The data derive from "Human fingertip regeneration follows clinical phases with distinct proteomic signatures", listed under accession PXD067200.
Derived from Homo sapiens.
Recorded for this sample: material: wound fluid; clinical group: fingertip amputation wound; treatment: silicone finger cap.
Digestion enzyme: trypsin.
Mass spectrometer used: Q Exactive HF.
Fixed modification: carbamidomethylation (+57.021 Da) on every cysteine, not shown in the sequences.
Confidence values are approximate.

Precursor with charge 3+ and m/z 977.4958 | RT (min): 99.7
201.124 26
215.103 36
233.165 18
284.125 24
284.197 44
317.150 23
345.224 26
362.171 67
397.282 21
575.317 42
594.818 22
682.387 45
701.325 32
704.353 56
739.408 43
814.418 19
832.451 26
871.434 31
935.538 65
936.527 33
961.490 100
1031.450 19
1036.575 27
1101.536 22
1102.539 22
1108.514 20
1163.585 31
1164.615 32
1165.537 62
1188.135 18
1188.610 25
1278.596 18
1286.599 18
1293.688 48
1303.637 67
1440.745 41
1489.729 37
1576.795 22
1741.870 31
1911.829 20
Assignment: unidentified
Neutral mass: 2929.466 Da